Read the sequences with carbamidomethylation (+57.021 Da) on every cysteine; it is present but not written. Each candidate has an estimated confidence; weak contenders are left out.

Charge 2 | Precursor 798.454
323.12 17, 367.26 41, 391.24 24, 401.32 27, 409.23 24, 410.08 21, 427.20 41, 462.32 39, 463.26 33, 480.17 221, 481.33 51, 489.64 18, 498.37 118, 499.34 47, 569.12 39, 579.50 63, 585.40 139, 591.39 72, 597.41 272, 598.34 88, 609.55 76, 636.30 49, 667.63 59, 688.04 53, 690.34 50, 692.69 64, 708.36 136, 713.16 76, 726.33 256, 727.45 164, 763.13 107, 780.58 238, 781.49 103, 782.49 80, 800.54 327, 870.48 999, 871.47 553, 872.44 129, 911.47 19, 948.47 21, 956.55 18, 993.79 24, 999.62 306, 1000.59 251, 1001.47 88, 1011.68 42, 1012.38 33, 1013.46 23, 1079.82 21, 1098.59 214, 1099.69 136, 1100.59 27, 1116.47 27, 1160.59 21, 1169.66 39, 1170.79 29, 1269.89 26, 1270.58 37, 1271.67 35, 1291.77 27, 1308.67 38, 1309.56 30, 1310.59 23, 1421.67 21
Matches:
1. [Acetyl]-GIITAVEPSTPTVLR | 80%
2. something unlisted | 20%
Annotation:
409.23 → b(4)-H2O
427.20 → b(4)
480.17 → b(5)-H2O
498.37 → b(5)
499.34 → b(5)+i
579.50 → b(6)-H2O
585.40 → y(5)
597.41 → b(6)
598.34 → b(6)+i
708.36 → b(7)-H2O
726.33 → b(7)
870.48 → y(8)
871.47 → y(8)+i
999.62 → y(9)
1011.68 → b(10)
1098.59 → y(10)
1099.69 → y(10)+i
1169.66 → y(11)
1170.79 → y(11)+i
1308.67 → b(13)
1309.56 → b(13)+i
1421.67 → b(14)

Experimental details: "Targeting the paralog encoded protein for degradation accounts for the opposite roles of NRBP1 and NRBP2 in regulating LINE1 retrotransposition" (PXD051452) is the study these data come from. The sample material stems from Homo sapiens. Experimental condition: strain: MCF-7; material: cells; extract: immunoprecipitate, in-gel trypsin digest. Digestion was done with trypsin. MS2 resolution: low (0.5 m/z tolerance).